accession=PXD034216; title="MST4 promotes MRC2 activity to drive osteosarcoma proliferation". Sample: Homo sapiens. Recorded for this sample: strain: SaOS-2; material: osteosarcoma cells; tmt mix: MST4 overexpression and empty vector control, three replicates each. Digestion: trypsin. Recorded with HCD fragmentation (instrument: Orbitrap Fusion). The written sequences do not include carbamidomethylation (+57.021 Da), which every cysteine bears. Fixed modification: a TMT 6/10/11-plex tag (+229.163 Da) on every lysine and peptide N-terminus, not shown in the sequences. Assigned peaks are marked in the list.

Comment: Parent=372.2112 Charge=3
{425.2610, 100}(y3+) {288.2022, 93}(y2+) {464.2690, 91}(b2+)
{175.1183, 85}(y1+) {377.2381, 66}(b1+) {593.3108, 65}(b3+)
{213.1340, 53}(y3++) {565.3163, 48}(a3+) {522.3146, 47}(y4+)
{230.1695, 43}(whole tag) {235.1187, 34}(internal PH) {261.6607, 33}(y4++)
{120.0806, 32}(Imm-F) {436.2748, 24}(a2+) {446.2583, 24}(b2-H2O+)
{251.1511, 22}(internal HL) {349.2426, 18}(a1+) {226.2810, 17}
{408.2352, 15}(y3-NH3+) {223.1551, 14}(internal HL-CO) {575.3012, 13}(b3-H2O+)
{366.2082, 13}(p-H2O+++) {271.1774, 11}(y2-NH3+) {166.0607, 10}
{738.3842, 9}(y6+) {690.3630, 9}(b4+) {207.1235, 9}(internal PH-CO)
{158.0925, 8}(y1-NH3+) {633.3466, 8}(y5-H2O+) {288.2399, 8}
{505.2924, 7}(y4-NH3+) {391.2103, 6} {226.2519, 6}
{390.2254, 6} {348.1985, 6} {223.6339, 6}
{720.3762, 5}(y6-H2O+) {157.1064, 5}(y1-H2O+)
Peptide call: FSEPHLR
P(correct): 0.99
Next best: none
Elemental formula: C48[13C]4H80N13[15N]O13 | Calculated monoisotopic mass: 1113.6134 Da | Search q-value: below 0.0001 | Protein: GPI-N-acetylgalactosamine transferase PGAP4 (PGAP4, Q9BRR3) | Location: 232-238 | Organism: Homo sapiens